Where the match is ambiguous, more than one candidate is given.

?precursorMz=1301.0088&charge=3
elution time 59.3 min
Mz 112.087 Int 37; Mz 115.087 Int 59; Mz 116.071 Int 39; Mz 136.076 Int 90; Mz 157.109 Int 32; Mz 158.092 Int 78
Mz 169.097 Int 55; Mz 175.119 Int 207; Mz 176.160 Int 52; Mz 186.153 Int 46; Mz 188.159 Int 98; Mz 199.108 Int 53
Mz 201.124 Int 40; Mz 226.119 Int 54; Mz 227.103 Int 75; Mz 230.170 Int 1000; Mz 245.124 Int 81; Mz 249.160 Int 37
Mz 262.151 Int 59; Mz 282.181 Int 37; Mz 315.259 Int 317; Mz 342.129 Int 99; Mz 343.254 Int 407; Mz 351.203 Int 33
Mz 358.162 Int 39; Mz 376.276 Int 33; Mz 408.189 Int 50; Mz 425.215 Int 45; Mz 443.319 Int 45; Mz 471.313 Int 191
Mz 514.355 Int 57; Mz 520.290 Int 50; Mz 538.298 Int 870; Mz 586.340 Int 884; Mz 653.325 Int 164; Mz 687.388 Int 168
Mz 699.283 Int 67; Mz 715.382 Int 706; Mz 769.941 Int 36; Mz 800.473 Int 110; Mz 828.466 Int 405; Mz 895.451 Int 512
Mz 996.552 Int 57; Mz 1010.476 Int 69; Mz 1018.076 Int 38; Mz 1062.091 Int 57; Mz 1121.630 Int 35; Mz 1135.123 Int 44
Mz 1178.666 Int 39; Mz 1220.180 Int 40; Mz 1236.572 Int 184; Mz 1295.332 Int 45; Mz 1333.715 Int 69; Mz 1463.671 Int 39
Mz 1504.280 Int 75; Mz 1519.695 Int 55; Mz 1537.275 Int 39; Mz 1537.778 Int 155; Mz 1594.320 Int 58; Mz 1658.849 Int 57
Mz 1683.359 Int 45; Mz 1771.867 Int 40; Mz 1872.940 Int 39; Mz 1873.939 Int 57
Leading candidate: (tmt)-IQDEIPALSVSRPQTGLSFLGPEPEDLEDLYSR
Match confidence: 0.99
Formula: C170[13C]4H275N42[15N]O58
Theoretical neutral mass: 3899.9996 Da
Mass error: +1.3 ppm
Source protein: 26S proteasome regulatory subunit 6B (Psmc4, P54775)
Protein's organism: Mus musculus
Fragment ions:
- 112.087: imm R-17
- 136.076: imm Y
- 157.109: y(1)-18
- 158.092: y(1)-17
- 169.097: int(PA)
- 175.119: y(1)
- 199.108: int(PE-28)
- 201.124: int(LS)
- 226.119: int(PQ)
- 227.103: int(PE)
- 230.170: whole tag
- 245.124: y(2)-17
- 262.151: y(2)
- 282.181: int(IPA)
- 315.259: a(1)
- 342.129: int(PED)
- 343.254: b(1)
- 358.162: int(DEI)
- 408.189: y(3)-17
- 425.215: y(3)
- 443.319: a(2)
- 471.313: b(2)
- 520.290: y(4)-18
- 538.298: y(4)
- 586.340: b(3)
- 653.325: y(5)
- 687.388: a(4)
- 699.283: int(PEDLED)
- 715.382: b(4)
- 769.941: b(12)^2+
- 800.473: a(5)
- 828.466: b(5)
- 895.451: y(7)
- 996.552: b(7)
- 1010.476: y(8)
- 1018.076: b(17)^2+
- 1135.123: b(19)^2+
- 1178.666: b(9)-18
- 1220.180: b(21)^2+
- 1236.572: y(10)
- 1295.332: p-17^3+
- 1519.695: y(13)
- 1537.275: y(28)^2+

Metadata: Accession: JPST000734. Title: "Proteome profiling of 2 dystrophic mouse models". The sample was prepared from Mus musculus. Recorded for this sample: strain: C57BL/6 background; material: tibialis anterior muscle; health: mixed: healthy and Duchenne muscular dystrophy models; time: 16 weeks of age; multiplexed genotypes: wild type, mdx, mdx52 (3 mice each); fraction: IEF fraction 17. The peptides come from proteins digested with trypsin. Spectra were acquired by HCD fragmentation; the instrument was Q Exactive.